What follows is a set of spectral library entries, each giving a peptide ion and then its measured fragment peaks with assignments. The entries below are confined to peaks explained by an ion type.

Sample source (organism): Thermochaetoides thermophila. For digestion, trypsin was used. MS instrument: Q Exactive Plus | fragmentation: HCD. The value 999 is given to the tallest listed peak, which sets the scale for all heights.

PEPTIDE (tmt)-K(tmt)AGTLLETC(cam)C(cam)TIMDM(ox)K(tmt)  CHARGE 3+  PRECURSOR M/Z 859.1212
#1 230.170/660 <tag ion>
#2 376.275/524 <y1+>
#3 408.770/249 <b4++>
#4 459.312/386 <y2-CH4SO+>
#5 465.312/504 <b5++>
#6 521.853/536 <b6++>
#7 523.310/257 <y2+>
#8 574.339/476 <y3-CH4SO+>
#9 586.375/999 <b7++>
#10 636.899/521 <b8++>
#11 638.337/307 <y3+>
#12 705.379/821 <y4-CH4SO+>
#13 716.915/314 <b9++>
#14 769.378/610 <y4+>
#15 796.929/319 <b10++>
#16 818.464/438 <y5-CH4SO+>
#17 837.789/522 <precursor-CH4SO+++>
#18 847.453/487 <b11++>
#19 882.463/270 <y5+>
#20 894.994/204 <b12-H2O++>
#21 919.511/328 <y6-CH4SO+>
#22 929.617/223 <b5+>
#23 983.508/220 <y6+>
#24 1042.700/203 <b6+>
#25 1171.745/290 <b7+>
Estimated confidence: firm, 99%

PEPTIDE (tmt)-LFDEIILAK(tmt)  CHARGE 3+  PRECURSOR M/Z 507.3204
#1 102.055/22 <immonium E>
#2 120.080/198 <immonium F>
#3 157.133/23 <internal-LA-CO>
#4 185.128/20 <internal-LA>
#5 199.180/55 <internal-II-CO>
#6 227.175/22 <internal-II>
#7 230.169/92 <tag ion>
#8 280.701/19 <y3++>
#9 315.258/17 <a1+>
#10 343.253/53 <b1+>
#11 376.274/354 <y1+>
#12 447.311/813 <y2+>
#13 490.322/36 <b2+>
#14 560.395/658 <y3+>
#15 605.348/231 <b3+>
#16 673.480/143 <y4+>
#17 706.396/100 <a4+>
#18 734.391/999 <b4+>
#19 819.479/146 <a5+>
#20 847.474/824 <b5+>
#21 932.563/20 <a6+>
#22 960.558/207 <b6+>
Estimated confidence: firm, 99%